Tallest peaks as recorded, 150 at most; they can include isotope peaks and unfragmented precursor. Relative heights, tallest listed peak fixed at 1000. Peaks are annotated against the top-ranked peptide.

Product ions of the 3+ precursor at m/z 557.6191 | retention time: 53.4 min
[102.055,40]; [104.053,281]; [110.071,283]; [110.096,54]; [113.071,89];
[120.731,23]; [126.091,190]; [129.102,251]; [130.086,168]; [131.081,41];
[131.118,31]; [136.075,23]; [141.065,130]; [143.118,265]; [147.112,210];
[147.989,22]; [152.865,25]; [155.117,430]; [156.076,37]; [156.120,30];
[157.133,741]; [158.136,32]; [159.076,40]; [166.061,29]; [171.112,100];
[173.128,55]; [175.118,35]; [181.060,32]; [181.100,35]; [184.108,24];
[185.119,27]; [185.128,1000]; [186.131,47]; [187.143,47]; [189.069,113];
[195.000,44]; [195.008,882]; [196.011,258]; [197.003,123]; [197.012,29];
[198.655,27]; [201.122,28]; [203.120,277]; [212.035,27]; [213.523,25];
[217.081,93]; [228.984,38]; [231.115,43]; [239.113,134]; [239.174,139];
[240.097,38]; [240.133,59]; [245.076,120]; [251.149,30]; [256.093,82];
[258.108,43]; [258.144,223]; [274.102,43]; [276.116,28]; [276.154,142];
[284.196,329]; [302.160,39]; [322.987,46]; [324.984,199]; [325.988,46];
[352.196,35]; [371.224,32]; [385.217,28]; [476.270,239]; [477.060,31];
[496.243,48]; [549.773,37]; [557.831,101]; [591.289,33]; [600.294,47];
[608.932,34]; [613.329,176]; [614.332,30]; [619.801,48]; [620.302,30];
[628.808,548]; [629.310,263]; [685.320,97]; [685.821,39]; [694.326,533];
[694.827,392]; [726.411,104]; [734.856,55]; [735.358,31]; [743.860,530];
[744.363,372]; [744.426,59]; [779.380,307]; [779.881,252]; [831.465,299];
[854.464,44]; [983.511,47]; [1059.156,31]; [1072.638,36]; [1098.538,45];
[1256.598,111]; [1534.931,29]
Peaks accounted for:
m/z 147.11: y1 +K
m/z 276.15: y2 +E
m/z 476.27: y4 +TV
m/z 613.33: y5 +H
m/z 726.41: y6 +L
m/z 854.46: y7 +Q
m/z 983.51: y8 +E
m/z 1098.54: y9 +D
m/z 549.77: y9++
m/z 600.29: y10++ +T
m/z 1256.60: y11 +G
m/z 628.81: y11++
m/z 694.33: y12++ +M
m/z 743.86: y13++ +V
m/z 496.24: y13+++
m/z 779.38: y14++ +A
m/z 185.13: b2 +IA
m/z 284.20: b3 +V
m/z 129.10: y1-H2O
m/z 130.09: y1-NH3
m/z 258.14: y2-H2O
m/z 591.29: y10-H2O++
m/z 619.80: y11-H2O++
m/z 685.32: y12-H2O++
m/z 734.86: y13-H2O++
m/z 157.13: a2
m/z 131.08: internal GT-CO
m/z 141.07: internal GT-H2O
m/z 143.12: internal AV-CO
m/z 159.08: internal GT
m/z 171.11: internal AV
m/z 173.13: internal TV-CO
m/z 189.07: internal MG
m/z 201.12: internal TV
m/z 203.12: internal VM-CO
m/z 217.08: internal TD
m/z 231.12: internal VM
m/z 239.11: internal HT
m/z 240.10: internal EQ-H2O
m/z 245.08: internal DE
m/z 251.15: internal LH
m/z 256.09: internal GTD-H2O
m/z 258.11: internal EQ
m/z 274.10: internal GTD
m/z 352.20: internal LHT
m/z 102.06: immonium E
m/z 104.05: immonium M
m/z 110.07: immonium H
m/z 158.14: a2 iso1
m/z 186.13: b2 iso1
m/z 614.33: y5 iso1
m/z 620.30: y11-H2O++ iso1
m/z 629.31: y11++ iso1
m/z 685.82: y12-H2O++ iso1
m/z 694.83: y12++ iso1
m/z 735.36: y13-H2O++ iso1
m/z 744.36: y13++ iso1
m/z 779.88: y14++ iso1
Best candidate: IAVMGTDEQLHTVEK (confident, 99%)
Explained intensity: 72%
Bonds covered: 13 of 14
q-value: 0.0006
Protein: Polyprotein allergen nematode domain-containing protein (Bma-npa-1, A0A4E9FPK7)
Position in protein: 502-516
Organism: Brugia malayi
Specificity: one end was not made by the enzyme

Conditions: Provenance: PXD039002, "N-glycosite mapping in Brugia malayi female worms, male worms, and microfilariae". The sample originates from Brugia malayi. Sample details: material: whole worms; time: adult female; treatment: PNGase F deglycosylation in 18O water; extract: total tryptic peptides (no enrichment). The digesting enzyme was trypsin. Measured on Q Exactive (HCD).